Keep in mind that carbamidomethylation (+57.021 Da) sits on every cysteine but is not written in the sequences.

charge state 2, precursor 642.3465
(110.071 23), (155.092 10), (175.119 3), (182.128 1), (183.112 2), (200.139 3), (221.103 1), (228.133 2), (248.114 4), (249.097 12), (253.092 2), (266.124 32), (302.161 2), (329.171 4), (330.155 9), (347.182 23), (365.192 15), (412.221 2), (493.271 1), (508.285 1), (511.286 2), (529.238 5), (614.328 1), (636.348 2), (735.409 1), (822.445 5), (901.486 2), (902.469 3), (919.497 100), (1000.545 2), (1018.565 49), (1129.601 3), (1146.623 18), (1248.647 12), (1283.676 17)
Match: HQVPSVQVFSR
Match probability: 99%
Other contenders: nothing close
PTMs: none | Calculated monoisotopic mass: 1282.6782 Da | Error: +0.2 ppm | Matched intensity: 86% | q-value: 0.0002 | Measured neutral mass: 1282.678 Da
Peak labels: 110.071 imm. H; 175.119 y1; 200.139 int(QV-CO); 228.133 int(QV); 248.114 b2-H2O; 249.097 b2-NH3; 266.124 b2; 347.182 b3-H2O; 365.192 b3; 508.285 y4; 511.286 int(PSVQV); 636.348 y5; 735.409 y6; 822.445 y7; 901.486 y8-H2O; 902.469 y8-NH3; 919.497 y8; 1000.545 y9-H2O; 1018.565 y9; 1129.601 y10-NH3; 1146.623 y10; 1283.676 precursor

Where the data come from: Enzymatic digestion was performed using trypsin. Instrument used: Orbitrap Fusion Lumos.